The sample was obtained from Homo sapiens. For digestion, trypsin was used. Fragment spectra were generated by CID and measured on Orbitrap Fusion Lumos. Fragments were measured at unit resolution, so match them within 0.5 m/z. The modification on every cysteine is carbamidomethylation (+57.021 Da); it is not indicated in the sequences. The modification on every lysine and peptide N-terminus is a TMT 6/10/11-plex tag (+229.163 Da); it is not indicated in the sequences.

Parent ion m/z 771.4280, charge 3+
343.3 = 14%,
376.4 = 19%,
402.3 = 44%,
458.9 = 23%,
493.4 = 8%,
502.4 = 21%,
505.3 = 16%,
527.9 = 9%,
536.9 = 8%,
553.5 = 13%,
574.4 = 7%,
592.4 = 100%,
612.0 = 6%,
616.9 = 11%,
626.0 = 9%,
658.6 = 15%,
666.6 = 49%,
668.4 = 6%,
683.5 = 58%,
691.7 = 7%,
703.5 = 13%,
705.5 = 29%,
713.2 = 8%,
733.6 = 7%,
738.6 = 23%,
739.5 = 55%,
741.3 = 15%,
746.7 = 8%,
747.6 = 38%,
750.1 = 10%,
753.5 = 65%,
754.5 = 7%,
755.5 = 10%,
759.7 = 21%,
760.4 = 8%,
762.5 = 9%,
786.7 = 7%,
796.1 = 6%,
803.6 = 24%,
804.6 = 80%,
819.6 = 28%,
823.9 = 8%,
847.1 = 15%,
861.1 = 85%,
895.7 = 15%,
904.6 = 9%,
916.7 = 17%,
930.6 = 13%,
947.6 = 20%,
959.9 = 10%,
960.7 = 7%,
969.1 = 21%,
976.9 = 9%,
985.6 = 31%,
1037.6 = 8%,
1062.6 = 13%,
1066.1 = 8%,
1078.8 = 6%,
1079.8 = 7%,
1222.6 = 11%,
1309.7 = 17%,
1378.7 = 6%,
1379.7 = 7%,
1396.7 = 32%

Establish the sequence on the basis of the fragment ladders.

With a charge of 3+, the precursor at m/z 771.4280 amounts to 2311.262 Da as a neutral molecule.

y series from the C-terminal end, starting value H2O + H+ (19.018):
y1 376.4: +357.4 = K(+229.16)
y2 505.3: +128.9 = E
y3 592.4: +87.1 = S
y4 705.5: +113.1 = L/I
y5 819.6: +114.1 = N
y6 947.6: +128.0 = Q
y7 1062.6: +115.0 = D
y8 1222.6: +160.0 = C(+57.02)
y9 1309.7: +87.1 = S
y10 1396.7: +87.0 = S
How far from the last y ion to MH+? 915.6 = a stretch of undetermined residues

b ladder, read from the N-terminal end, beginning with a proton (1.007):
b1 343.3: +342.3 = L/I with the terminal +229.16
b3 553.5: +210.2 = a gap consistent with L/I + P
b4 666.6: +113.1 = L/I
b5 803.6: +137.0 = H
b6 916.7: +113.1 = L/I

These singly charged ions give only part of the sequence: L[210.2]LHLSSCDQNLSEK. Mass does not tell L from I, so L stands for either.

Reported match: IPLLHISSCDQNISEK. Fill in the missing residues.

PL accounts for the 210.2 gap (calc. 210.137).
Peptide mass: 2311.261 Da (calculated).

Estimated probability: 99%
Fragment annotation:
592.4 → y3
861.1 → b13++
804.6 → b12++
683.5 → b10++
666.6 → b4
402.3 → b5++
747.6 → b11++
1396.7 → y10
985.6 → y15++
705.5 → y4
819.6 → y5
803.6 → b5
738.6 → b11-H2O++
458.9 → b6++
502.4 → b7++
969.1 → b15++
947.6 → y6
376.4 → y1
1309.7 → y9
916.7 → b6
505.3 → y2
895.7 → b14-H2O++
343.3 → b1
553.5 → b3
1062.6 → y7
930.6 → y6-NH3
1222.6 → y8
616.9 → b9-H2O++
755.5 → y11++
626.0 → b9++
904.6 → b14++
536.9 → b8-H2O++
823.9 → y12++
1379.7 → y10-NH3
574.4 → y3-H2O
612.0 → y8++
1378.7 → y10-H2O